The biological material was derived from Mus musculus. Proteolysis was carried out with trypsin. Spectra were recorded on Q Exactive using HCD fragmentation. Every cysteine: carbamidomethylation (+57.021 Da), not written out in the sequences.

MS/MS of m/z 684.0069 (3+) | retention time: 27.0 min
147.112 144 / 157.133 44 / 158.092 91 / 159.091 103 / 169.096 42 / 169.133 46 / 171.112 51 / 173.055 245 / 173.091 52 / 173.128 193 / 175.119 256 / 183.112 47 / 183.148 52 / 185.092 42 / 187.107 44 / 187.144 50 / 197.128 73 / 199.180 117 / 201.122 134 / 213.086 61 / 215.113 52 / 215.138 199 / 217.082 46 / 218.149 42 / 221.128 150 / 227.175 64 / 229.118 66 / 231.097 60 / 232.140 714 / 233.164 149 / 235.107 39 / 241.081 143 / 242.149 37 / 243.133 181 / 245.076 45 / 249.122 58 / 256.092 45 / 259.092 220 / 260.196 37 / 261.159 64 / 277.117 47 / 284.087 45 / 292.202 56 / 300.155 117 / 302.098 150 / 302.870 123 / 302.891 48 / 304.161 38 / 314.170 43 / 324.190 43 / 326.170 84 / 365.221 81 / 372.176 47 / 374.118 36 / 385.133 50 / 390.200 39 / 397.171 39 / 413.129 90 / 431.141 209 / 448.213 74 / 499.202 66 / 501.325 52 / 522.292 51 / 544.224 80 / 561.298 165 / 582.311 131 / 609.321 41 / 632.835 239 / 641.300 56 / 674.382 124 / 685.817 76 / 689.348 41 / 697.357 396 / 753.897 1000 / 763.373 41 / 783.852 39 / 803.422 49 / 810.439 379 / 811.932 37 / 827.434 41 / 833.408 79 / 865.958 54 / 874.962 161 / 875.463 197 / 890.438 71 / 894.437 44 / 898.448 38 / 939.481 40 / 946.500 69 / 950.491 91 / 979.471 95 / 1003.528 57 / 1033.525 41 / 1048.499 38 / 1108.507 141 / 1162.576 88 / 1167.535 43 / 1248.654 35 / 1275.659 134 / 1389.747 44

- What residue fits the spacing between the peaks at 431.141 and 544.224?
  The residue matching the gap of 113.083 is leucine or isoleucine (L/I), residue mass 113.084.

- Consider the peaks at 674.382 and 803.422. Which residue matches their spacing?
  Gap: 129.040 | Match: glutamate (E) | Residue mass: 129.043

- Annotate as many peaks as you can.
  753.90,y13++
232.14,y2
697.36,y12++
810.44,y14++
175.12,y1
173.06,b2
632.84,y11++
259.09,int. EE
431.14,b4
215.14,int. LT
875.46,y15++ 13C
243.13,int. EI
561.30,y5
874.96,y15++
302.10,b3
241.08,int. EE-H2O
582.31,y10++
674.38,y6
199.18,int. II-CO
158.09,y1-NH3
950.49,y8
413.13,b4-H2O
544.22,b5
448.21,y4
197.13,int. LT-H2O
227.18,int. II
213.09,int. ET-H2O
231.10,int. ET
249.12,int. FE-CO
865.96,y15-H2O++
215.11,y2-NH3
187.14,int. LT-CO
803.42,y7
372.18,int. EEI
277.12,int. FE
217.08,int. TD
284.09,b3-H2O
245.08,int. DE
939.48,y16++
390.20,int. FEI
374.12,int. DEE

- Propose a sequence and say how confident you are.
  GDEEIIETGRFEILTDGR
Posterior probability: 99%
Close rivals: none

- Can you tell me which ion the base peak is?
  What appears at m/z 753.897 is y13++, namely the last 13 residues (IETGRFEILTDGR), charge 2+.